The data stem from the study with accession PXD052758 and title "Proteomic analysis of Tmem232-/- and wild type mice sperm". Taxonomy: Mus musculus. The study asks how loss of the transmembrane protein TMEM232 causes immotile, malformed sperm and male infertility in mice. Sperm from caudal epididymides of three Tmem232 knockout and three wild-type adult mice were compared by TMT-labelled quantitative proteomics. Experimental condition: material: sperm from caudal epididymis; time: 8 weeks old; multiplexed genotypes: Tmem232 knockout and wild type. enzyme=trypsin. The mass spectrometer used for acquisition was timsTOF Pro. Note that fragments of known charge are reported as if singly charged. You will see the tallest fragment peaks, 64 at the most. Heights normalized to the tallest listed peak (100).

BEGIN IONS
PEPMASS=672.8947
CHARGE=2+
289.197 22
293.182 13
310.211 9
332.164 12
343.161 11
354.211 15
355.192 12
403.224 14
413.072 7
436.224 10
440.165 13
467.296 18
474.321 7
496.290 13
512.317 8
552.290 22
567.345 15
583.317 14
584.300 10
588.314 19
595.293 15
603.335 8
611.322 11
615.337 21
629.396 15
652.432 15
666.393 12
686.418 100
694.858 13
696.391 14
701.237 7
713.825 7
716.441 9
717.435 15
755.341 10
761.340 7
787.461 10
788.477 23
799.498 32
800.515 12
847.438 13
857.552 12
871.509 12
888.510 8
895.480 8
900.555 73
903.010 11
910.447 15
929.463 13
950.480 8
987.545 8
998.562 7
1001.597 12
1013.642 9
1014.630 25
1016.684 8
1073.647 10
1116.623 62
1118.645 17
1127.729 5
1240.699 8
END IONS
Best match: SMLLTLGLIDLR
Confidence in the match: 0.99
Chemical formula: C60H109N15O17S | Cleavages seen: 6 of 11 | Source protein: ATP synthase mitochondrial F1 complex assembly factor 2 (Atpaf2, Q91YY4) | Organism: Mus musculus | Order not fixed by the main ion series: S1-L3, D10-R12
Fragment matches: [(403.224, "y(3)"), (629.396, "y(5)"), (686.418, "y(6)"), (799.498, "y(7)"), (900.555, "y(8)"), (1013.642, "y(9)"), (332.164, "b(3)")]